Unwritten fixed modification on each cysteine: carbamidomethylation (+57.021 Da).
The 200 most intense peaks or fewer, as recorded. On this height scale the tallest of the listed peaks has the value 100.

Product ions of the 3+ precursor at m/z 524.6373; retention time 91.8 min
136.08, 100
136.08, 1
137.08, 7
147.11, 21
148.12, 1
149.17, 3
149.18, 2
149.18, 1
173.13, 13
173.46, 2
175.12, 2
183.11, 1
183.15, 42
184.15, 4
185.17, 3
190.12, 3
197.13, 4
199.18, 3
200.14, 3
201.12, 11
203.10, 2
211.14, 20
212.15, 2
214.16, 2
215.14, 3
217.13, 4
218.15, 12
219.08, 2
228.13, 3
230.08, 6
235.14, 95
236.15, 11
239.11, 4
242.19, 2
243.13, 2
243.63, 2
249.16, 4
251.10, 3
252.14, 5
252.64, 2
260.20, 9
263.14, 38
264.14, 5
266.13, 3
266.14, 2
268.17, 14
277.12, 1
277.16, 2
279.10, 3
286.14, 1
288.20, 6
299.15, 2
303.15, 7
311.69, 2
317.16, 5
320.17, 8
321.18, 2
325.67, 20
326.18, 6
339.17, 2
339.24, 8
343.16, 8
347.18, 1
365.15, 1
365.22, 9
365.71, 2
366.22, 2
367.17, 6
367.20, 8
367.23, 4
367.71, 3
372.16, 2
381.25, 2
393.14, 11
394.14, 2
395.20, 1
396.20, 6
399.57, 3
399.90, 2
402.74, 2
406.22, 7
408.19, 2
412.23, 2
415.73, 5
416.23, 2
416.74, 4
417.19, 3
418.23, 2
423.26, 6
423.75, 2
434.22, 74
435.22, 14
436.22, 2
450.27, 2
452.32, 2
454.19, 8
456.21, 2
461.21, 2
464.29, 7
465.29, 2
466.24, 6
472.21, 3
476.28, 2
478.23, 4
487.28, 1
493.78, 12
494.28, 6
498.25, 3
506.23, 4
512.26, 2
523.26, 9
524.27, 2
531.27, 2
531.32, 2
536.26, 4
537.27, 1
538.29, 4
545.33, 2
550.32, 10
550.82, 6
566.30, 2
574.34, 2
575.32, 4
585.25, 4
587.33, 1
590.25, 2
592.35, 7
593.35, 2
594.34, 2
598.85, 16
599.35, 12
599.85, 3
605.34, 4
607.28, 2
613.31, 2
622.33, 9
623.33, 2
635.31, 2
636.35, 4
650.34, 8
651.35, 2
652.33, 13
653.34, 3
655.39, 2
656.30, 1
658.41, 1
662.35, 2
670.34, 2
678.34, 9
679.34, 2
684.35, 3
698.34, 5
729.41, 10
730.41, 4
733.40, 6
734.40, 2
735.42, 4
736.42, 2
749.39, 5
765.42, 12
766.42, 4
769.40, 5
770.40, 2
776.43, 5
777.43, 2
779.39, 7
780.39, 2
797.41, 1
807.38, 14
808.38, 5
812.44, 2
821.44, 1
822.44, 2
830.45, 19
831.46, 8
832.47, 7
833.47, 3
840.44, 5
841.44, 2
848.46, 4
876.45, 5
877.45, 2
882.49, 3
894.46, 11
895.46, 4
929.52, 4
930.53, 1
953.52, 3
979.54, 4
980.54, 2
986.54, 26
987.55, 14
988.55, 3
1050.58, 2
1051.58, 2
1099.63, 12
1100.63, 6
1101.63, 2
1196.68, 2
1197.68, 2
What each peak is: 147.11: y1 +K; 218.15: y2 +A; 365.22: y3 +F; 183.11: y3 2+; 464.29: y4 +V; 592.35: y5 +Q; 729.41: y6 +H; 830.45: y7 +T; 415.73: y7 2+; 929.52: y8 +V; 986.54: y9 +G; 493.78: y9 2+; 1099.63: y10 +L; 550.32: y10 2+; 1196.68: y11 +P; 598.85: y11 2+; 399.57: y11 3+; 655.39: y12 2+ +L; 263.14: b2 +YV; 200.14: y2-H2O; 201.12: y2-NH3; 575.32: y5-NH3; 812.44: y7-H2O; 235.14: a2; 183.15: LP-CO internal; 211.14: LP internal; 228.13: QV internal; 239.11: TH internal; 266.13: HQ internal; 268.17: PLG internal; 367.17: THQ internal; 367.23: PLGV internal; 381.25: LPLG internal; 395.20: GVTH internal; 466.24: VTHQ internal; 512.26: HQVF internal; 605.34: PLGVTH internal; 136.08: immonium Y; 137.08: immonium Y iso1; 148.12: y1 iso1; 184.15: LP-CO internal iso1; 212.15: LP internal iso1; 236.15: a2 iso1; 264.14: b2 iso1; 366.22: y3 iso1; 399.90: y11 3+ iso1; 416.23: y7 2+ iso1; 465.29: y4 iso1; 494.28: y9 2+ iso1; 550.82: y10 2+ iso1; 593.35: y5 iso1; 599.35: y11 2+ iso1; 599.85: y11 2+ iso2; 730.41: y6 iso1; 831.46: y7 iso1; 832.47: y7 iso2; 833.47: y7 iso3; 930.53: y8 iso1; 987.55: y9 iso1; 988.55: y9 iso2; 1100.63: y10 iso1; 1101.63: y10 iso2; 1197.68: y11 iso1
Proposed sequence: YVLPLGVTHQVFAK
Match probability: 0.99
Theoretical neutral mass: 1570.8871 Da | Intensity explained: 52% | Bonds covered: 12 of 13 | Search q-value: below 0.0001 | Protein: Outer membrane autotransporter barrel domain protein (HMPREF0397_1639, D5REK4) | Protein's organism: Fusobacterium nucleatum | Observed mass: 1570.890 Da
Probable second peptide in the scan: YRNPFELNDYIK/3 at m/z 524.60, with 260.20: y2; 320.17: b2; 423.26: y3; 434.22: b3; 531.27: b4; 538.29: y4; 652.33: y5; 678.34: b5; 765.42: y6; 807.38: b6; 894.46: y7

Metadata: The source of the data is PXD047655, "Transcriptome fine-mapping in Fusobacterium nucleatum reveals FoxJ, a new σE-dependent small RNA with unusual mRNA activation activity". The origin of the sample is Fusobacterium nucleatum subsp. nucleatum ATCC 23726. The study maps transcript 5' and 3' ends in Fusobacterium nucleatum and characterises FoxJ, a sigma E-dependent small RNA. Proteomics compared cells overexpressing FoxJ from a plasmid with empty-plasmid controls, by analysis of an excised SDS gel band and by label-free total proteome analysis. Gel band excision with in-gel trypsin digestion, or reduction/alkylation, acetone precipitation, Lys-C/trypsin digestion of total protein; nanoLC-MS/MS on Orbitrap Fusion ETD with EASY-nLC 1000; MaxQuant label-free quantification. Sample conditions: strain: ATCC 23726; material: cells; genome: NZ_CP028109.1. Digestion was done with trypsin. Tandem mass spectra were obtained on Orbitrap Fusion by means of HCD fragmentation.